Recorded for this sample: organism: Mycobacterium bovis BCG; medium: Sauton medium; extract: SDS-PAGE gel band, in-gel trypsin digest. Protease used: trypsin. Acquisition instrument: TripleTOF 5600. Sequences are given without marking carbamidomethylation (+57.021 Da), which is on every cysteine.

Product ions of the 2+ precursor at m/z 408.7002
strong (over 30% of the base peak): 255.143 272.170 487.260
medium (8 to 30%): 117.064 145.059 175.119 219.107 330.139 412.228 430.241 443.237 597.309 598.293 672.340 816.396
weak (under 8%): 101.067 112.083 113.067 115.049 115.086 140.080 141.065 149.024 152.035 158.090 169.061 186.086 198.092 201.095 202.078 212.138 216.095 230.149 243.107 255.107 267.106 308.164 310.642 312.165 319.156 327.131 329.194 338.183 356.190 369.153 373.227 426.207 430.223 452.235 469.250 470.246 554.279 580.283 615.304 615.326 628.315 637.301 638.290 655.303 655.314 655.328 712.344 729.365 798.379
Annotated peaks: 175.119 = y1 +R | 272.170 = y2 +P | 373.227 = y3 +T | 430.241 = y4 +G | 487.260 = y5 +G | 615.326 = y6 +Q | 308.164 = y6²⁺ | 672.340 = y7 +G | 729.365 = y8 +G | 145.059 = b2 +SG | 330.139 = b4 +GQ | 158.090 = y1-NH3 | 255.143 = y2-NH3 | 356.190 = y3-NH3 | 412.228 = y4-H2O | 469.250 = y5-H2O | 597.309 = y6-H2O | 598.293 = y6-NH3 | 655.314 = y7-NH3 | 712.344 = y8-NH3 | 369.153 = b5-H2O | 117.064 = a2 | 816.396 = prec | 115.049 = internal-GG | 186.086 = internal-GQ | 243.107 = internal-GGQ
Interpretation: SGGQGGTPR
Conf.: confident
Runners-up: none found
PTMs: none
Monoisotopic mass: 815.3886 Da
Mass error: -3.3 ppm
Cleavages seen: 8 of 8
Peptide ends: one end was not made by the enzyme
Order not fixed by the main ion series: none